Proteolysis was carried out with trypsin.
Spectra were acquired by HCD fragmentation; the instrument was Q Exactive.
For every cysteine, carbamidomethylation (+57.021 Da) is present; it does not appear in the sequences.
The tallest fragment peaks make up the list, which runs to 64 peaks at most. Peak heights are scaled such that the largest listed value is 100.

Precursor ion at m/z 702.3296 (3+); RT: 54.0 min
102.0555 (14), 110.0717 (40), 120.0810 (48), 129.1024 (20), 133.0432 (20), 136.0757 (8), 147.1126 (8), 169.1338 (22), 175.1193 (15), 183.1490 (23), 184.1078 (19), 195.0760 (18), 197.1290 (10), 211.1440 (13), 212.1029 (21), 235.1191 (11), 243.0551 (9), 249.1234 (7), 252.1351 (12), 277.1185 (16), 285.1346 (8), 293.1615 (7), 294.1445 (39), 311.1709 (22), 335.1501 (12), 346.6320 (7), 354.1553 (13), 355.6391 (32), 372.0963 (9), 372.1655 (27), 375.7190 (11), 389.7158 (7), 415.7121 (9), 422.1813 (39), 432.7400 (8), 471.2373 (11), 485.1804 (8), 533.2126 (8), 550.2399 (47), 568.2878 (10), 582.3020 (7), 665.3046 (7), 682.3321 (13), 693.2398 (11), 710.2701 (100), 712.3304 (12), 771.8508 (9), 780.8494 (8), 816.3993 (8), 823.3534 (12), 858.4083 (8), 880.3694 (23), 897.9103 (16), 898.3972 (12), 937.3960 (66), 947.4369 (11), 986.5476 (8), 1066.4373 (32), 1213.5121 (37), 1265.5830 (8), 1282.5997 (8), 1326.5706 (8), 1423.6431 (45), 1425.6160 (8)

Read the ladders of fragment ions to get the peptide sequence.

At charge 3+, a precursor m/z of 702.3296 gives a neutral mass of 2103.967 Da.

Reading from the C-terminal end, the y series starts at water plus a proton (19.018):
y1 175.1193: +156.1015 = R
y2 335.1501: +160.0308 = C(+57.02)
y3 422.1813: +87.0312 = S
y4 550.2399: +128.0586 = Q
y5 710.2701: +160.0302 = C(+57.02)
y6 823.3534: +113.0833 = L/I
y7 880.3694: +57.0160 = G
y8 937.3960: +57.0266 = G
y9 1066.4373: +129.0413 = E
y10 1213.5121: +147.0748 = F
y12 1423.6431: +210.1310 = a gap that could be L/I + P
End of the y ladder to MH+: 681.33 = an open gap

With a proton (1.007) as the starting point, the b ladder from the N-terminus reads:
b2 212.1029: +211.0956 = a gap that could be N + P
b3 311.1709: +99.0680 = V
b ion 682.3321: +371.1612 = an open gap

What the steps support is <211.0956>V<371.1612><210.1310>FEGGLCQSCR; they leave the rest open. L stands for leucine or isoleucine, which have the same mass.

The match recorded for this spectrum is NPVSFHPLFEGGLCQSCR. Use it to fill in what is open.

- NP: calculated 211.096, observed 211.0956
- SFH: calculated 371.159, observed 371.1612
- PL: calculated 210.137, observed 210.1310
The peptide's calculated mass is 2103.962 Da.

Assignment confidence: 99%
Peak labels: 175.12 = y1, 335.15 = y2, 422.18 = y3, 550.24 = y4, 710.27 = y5, 355.64 = y5²⁺, 823.35 = y6, 880.37 = y7, 937.40 = y8, 1066.44 = y9, 1213.51 = y10, 1423.64 = y12, 712.33 = y12²⁺, 780.85 = y13²⁺, 897.91 = y15²⁺, 947.44 = y16²⁺, 212.10 = b2, 311.17 = b3, 682.33 = b6, 533.21 = y4-NH3, 693.24 = y5-NH3, 346.63 = y5-H2O²⁺, 771.85 = y13-H2O²⁺, 195.08 = b2-NH3, 293.16 = b3-H2O, 294.14 = b3-NH3, 665.30 = b6-NH3, 1265.58 = b12-NH3, 184.11 = a2, 169.13 = PV-CO internal, 183.15 = PL-CO internal, 197.13 = PV internal, 211.14 = PL internal, 235.12 = HP internal, 249.12 = FE-CO internal, 277.12 = FE internal, 285.13 = FH internal, 354.16 = SFH-H2O internal, 372.17 = SFH internal, 471.24 = VSFH internal, 568.29 = PVSFH internal, 102.06 = imm E, 110.07 = imm H, 120.08 = imm F, 133.04 = imm C(cam)